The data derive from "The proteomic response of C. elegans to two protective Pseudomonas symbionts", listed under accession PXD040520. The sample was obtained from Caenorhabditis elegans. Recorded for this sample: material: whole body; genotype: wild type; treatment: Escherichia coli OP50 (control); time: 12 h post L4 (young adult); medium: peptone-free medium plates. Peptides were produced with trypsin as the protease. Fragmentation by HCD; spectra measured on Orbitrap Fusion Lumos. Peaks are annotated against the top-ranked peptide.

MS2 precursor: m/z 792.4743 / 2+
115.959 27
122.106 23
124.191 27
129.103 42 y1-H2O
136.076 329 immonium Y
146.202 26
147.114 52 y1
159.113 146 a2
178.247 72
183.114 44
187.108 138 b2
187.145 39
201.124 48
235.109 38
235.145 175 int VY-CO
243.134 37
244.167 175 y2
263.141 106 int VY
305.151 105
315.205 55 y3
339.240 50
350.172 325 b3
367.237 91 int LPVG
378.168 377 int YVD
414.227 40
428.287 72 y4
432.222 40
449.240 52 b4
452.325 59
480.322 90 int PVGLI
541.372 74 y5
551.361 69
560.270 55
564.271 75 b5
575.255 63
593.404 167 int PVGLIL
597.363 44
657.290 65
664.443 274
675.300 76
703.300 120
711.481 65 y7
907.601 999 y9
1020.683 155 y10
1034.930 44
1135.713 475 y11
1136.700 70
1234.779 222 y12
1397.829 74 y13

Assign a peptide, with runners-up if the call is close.
SVYVDLPVGLILAPK (near certain)

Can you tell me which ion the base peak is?
That peak, m/z 907.601, is y9: the last 9 residues (PVGLILAPK), charge 1+.